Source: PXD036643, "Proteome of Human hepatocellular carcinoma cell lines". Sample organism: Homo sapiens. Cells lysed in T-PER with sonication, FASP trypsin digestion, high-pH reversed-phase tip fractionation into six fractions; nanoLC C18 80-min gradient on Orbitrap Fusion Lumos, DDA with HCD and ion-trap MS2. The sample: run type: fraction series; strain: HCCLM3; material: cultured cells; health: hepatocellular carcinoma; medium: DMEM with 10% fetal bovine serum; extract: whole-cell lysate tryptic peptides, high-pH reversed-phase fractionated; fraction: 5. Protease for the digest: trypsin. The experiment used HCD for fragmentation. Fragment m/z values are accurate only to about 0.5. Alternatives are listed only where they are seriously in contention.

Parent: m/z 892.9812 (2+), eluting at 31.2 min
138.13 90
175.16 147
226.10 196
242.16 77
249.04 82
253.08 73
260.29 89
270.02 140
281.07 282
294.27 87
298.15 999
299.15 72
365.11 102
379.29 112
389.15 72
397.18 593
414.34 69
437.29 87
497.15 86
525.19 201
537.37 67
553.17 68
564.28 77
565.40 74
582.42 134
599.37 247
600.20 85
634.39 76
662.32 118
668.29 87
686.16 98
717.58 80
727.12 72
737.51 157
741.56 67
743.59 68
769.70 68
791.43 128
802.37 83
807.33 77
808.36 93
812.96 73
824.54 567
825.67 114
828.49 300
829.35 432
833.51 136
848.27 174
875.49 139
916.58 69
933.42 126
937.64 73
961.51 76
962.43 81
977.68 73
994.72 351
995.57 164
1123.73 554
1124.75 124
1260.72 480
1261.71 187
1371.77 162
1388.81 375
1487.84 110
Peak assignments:
* 298.15 = b2+
* 397.18 = b3+
* 824.54 = y7+
* 1123.73 = y10+
* 1260.72 = y11+
* 1388.81 = y12+
* 994.72 = y9+
* 281.07 = b2-NH3+
* 599.37 = y5+
* 525.19 = b4+
* 1261.71 = y11+ isotope
* 848.27 = b7+
* 995.57 = y9+ isotope
* 1371.77 = y12-NH3+
* 175.16 = y1+
* 270.02 = a2+
* 582.42 = y5-NH3+
* 791.43 = b6+
* 933.42 = a8+
* 1124.75 = y10+ isotope
* 662.32 = b5+
* 825.67 = y7+ isotope
* 379.29 = b3-H2O+
* 1487.84 = y13+
* 497.15 = a4+
* 600.20 = y5+ isotope
* 634.39 = a5+
* 961.51 = b8+
* 812.96 = y14++
* 977.68 = y9-NH3+
* 937.64 = y8+
* 389.15 = y3+
Putative peptide: C(+57.02)HVQHEGLPKPLTLR 0.99
Modifications: carbamidomethylation on C1
Formula: C78H129N25O21S
Error: -2.1 ppm
Explained intensity: 68%
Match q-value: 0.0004
Observed mass: 1783.948 Da
Residues whose order the peaks leave open: P9-K10, P11-L12, T13-L14